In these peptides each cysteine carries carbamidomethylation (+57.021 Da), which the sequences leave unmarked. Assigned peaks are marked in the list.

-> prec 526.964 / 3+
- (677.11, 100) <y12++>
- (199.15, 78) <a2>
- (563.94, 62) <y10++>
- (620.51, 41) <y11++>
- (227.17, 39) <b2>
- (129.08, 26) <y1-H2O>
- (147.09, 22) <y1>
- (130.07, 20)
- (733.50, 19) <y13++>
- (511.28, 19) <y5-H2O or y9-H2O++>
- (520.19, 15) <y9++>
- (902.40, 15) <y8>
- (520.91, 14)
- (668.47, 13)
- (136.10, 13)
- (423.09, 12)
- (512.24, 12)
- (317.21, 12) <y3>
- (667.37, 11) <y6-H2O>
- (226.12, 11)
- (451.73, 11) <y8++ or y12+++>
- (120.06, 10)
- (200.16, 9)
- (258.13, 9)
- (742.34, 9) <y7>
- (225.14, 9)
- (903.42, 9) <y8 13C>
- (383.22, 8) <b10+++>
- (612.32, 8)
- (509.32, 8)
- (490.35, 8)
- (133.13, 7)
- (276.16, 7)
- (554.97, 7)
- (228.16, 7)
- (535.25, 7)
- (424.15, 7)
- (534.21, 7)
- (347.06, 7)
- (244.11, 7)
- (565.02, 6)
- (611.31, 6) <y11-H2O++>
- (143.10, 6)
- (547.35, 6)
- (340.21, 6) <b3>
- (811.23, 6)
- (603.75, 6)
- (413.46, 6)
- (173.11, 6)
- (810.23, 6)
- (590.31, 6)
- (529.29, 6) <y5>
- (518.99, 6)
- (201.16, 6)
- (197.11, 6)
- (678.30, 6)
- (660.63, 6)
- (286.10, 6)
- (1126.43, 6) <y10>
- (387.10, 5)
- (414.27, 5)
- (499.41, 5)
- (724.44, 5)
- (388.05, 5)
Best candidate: IILISHCGRPDGLK - confident, 99%
Mods: only the fixed ones
Molecular formula: C69H119N21O19S
Monoisotopic mass: 1577.8712 Da
Cleavages seen: 11 of 13
Precursor neutral mass: 1577.870 Da
Stretches of unproven order: G8-R9, G12-L13

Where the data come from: Sample origin: Plasmodium berghei anka. Conditions of this sample: strain: ANKA. Fragment m/z values are accurate only to about 0.5.